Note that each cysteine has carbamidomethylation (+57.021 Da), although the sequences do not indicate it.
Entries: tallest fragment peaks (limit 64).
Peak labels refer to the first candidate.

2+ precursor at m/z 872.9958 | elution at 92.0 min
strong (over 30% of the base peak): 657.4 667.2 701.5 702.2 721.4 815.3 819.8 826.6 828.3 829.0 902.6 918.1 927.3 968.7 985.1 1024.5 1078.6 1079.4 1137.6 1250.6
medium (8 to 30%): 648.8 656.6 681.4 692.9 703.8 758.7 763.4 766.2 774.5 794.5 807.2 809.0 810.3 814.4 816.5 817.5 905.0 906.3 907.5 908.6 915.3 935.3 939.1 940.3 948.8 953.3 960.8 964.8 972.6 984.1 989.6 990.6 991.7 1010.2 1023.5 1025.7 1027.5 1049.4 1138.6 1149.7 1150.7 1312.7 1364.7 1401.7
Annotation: 721.4 -> y6; 1078.6 -> y10; 1401.7 -> y13 +PLL; 701.5 -> y13^2; 815.3 -> y15^2 +VE; 667.2 -> b6; 1024.5 -> b10; 1137.6 -> b11 +I; 1250.6 -> b12 +L; 1364.7 -> b13 +N; 774.5 -> y7-H2O; 1025.7 -> b10 iso1; 1079.4 -> y10 iso1; 1138.6 -> b11 iso1
Possible peptides:
1) DVEPLLSKAAILNKYA - almost certain
Mods: none; Calculated monoisotopic mass: 1743.9771 Da; Error: -0.0 ppm; Explained intensity: 25%; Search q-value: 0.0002; Species: Schizosaccharomyces pombe; Observed mass: 1743.977 Da

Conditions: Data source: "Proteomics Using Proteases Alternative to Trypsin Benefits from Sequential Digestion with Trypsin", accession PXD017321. The sample originates from Schizosaccharomyces pombe OY26. Sample conditions: strain: oy26; material: whole cell lysate; extract: in-gel digest with AspN. The proteins were cleaved with Asp-N. How were the spectra acquired? On LTQ Orbitrap Elite, using CID. Expect fragment mass errors of up to 0.5 m/z.